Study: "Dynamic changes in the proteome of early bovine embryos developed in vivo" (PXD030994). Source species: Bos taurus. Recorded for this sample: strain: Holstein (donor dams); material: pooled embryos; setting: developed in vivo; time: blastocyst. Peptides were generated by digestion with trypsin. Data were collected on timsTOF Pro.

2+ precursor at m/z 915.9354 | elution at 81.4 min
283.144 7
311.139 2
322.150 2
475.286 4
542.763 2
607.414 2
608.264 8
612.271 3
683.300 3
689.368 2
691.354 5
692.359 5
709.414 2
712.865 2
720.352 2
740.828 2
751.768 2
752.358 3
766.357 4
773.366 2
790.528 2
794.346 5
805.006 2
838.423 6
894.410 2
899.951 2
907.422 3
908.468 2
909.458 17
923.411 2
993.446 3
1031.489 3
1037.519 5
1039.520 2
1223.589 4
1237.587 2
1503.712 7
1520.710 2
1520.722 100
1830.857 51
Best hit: FYPAEWQAFTDSLQK
Match confidence: confident, 99%
Molecular formula: C87H119N19O25; Precursor mass error: -3.4 ppm; Matched intensity: 81%; Protein's organism: Bos taurus; Neutral mass: 1829.856 Da
Fragment annotation: 1520.722 -> y13, 1830.857 -> precursor, 909.458 -> y8, 608.264 -> b5, 1503.712 -> y13-NH3, 283.144 -> a2, 838.423 -> y7, 794.346 -> b6, 691.354 -> y6, 1037.519 -> y9, 1223.589 -> y10, 475.286 -> y4, 612.271 -> int(PAEWQ), 907.422 -> precursor-NH3²⁺, 752.358 -> y13-NH3²⁺, 993.446 -> b8, 311.139 -> b2